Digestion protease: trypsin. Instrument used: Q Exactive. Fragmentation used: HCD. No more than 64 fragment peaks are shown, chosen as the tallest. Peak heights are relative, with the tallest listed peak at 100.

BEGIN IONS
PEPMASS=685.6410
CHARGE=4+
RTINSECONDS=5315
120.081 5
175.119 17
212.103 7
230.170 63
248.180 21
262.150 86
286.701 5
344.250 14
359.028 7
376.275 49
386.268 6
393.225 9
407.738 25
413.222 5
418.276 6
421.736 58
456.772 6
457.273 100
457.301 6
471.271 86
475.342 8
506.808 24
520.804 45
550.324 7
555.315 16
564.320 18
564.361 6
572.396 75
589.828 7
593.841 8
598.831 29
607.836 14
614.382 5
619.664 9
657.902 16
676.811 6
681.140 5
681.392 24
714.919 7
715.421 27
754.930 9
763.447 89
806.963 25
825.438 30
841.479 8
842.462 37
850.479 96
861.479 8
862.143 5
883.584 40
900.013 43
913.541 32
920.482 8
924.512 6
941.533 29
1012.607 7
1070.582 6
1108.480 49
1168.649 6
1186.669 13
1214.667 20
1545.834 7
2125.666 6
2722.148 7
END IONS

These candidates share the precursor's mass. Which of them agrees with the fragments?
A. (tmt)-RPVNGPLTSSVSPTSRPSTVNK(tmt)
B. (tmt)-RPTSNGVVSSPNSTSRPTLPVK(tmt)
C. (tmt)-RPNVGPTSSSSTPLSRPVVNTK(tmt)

(tmt)-RPTSNGVVSSPNSTSRPTLPVK(tmt) (B).

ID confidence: 99%
Explained peaks: 212.103 = PN internal | 230.170 = cleaved tag | 286.701 = y(3)²⁺ | 376.275 = y(1) | 386.268 = b(1) | 393.225 = b(5)²⁺ | 413.222 = b(6)-NH3²⁺ | 421.736 = b(6)²⁺ | 471.271 = b(7)²⁺ | 475.342 = y(2) | 520.804 = b(8)²⁺ | 555.315 = b(9)-H2O²⁺ | 564.320 = b(9)²⁺ | 572.396 = y(3) | 598.831 = b(10)-H2O²⁺ | 607.836 = b(10)²⁺ | 614.382 = y(9)²⁺ | 619.664 = b(16)³⁺ | 657.902 = y(10)²⁺ | 681.140 = p-H2O⁴⁺ | 681.392 = p-NH3⁴⁺ | 714.919 = y(11)²⁺ | 754.930 = y(12)-NH3²⁺ | 763.447 = y(12)²⁺ | 806.963 = y(13)²⁺ | 825.438 = b(6)-NH3 | 841.479 = y(14)-H2O²⁺ | 842.462 = b(6) | 850.479 = y(14)²⁺ | 883.584 = y(6) | 900.013 = y(15)²⁺ | 913.541 = a(7) | 920.482 = b(16)-NH3²⁺ | 924.512 = b(7)-NH3 | 941.533 = b(7) | 1168.649 = y(21)-H2O²⁺ | 1186.669 = a(10) | 1214.667 = b(10)